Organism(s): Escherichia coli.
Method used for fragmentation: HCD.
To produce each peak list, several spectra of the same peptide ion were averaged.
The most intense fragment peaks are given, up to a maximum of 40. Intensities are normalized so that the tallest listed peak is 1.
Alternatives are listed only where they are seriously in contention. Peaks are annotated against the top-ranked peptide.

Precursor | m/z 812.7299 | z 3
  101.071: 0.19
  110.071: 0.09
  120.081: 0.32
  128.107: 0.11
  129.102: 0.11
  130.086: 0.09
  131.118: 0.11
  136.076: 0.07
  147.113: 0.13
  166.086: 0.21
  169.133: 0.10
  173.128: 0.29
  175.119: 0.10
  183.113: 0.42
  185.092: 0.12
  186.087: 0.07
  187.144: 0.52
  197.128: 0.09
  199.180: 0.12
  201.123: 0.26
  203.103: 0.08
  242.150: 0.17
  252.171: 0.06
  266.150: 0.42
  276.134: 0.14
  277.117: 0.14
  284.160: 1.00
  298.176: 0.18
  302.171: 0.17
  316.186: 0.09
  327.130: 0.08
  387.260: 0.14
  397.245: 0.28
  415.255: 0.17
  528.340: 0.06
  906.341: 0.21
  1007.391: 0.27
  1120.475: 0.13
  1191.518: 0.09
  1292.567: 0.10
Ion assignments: 906.341 (y8) | 1007.391 (y9 +T) | 1120.475 (y10 +L) | 1191.518 (y11 +A) | 1292.567 (y12 +T) | 201.123 (b2 +VT) | 302.171 (b3 +T) | 415.255 (b4 +I) | 528.340 (b5 +I) | 183.113 (b2-H2O) | 284.160 (b3-H2O) | 397.245 (b4-H2O) | 173.128 (a2) | 387.260 (a4) | 185.092 (int. TT-H2O) | 186.087 (int. QG) | 203.103 (int. TT) | 242.150 (int. IQ) | 298.176 (int. TTI-H2O) | 316.186 (int. TTI) | 101.071 (imm Q) | 120.081 (imm F)
Proposed peptide: VTTIIQGGTSSVTALTGSTEESQF and a sodium ion in place of a proton (+21.982 Da), position not fixed by the fragments
Confidence in the match: probable
Protein match: Isocitrate lyase (aceA, P0A9G6)